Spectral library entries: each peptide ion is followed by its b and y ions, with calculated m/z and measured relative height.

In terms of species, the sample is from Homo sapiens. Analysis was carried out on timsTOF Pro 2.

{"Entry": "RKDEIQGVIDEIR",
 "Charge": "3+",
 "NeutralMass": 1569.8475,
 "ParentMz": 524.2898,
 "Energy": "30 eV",
 "peaks": [[285.203, 270, "b(2)+"], [288.203, 389, "y(2)+"], [323.182, 347, "y(5)++"], [400.230, 310, "b(3)+"], [414.222, 224, "b(7)++"], [417.246, 365, "y(3)+"], [463.756, 999, "b(8)++"], [529.273, 534, "b(4)+"], [532.273, 354, "y(4)+"], [586.320, 155, "y(10)++"], [642.357, 252, "b(5)+"], [645.357, 738, "y(5)+"], [744.425, 266, "y(6)+"], [770.416, 465, "b(6)+"], [801.446, 291, "y(7)+"], [827.437, 324, "b(7)+"], [926.505, 194, "b(8)+"], [929.505, 301, "y(8)+"]]}

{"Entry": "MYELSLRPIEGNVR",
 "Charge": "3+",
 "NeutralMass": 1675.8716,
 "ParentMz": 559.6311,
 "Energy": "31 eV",
 "peaks": [[424.154, 206, "b(3)+"], [527.312, 506, "y(9)++"], [570.828, 341, "y(10)++"], [627.370, 398, "y(11)++"], [691.891, 999, "y(12)++"], [773.423, 487, "y(13)++"], [990.508, 271, "b(8)+"]]}

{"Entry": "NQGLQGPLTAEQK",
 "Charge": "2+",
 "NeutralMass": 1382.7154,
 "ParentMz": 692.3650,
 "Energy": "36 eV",
 "peaks": [[243.109, 558, "b(2)+"], [300.130, 720, "b(3)+"], [404.214, 872, "y(3)+"], [413.214, 583, "b(4)+"], [475.251, 857, "y(4)+"], [576.299, 788, "y(5)+"], [689.383, 137, "y(6)+"], [786.436, 343, "y(7)+"], [843.457, 999, "y(8)+"], [971.516, 98, "y(9)+"], [1084.600, 309, "y(10)+"], [1141.621, 416, "y(11)+"], [1237.617, 162, "b(12)+"]]}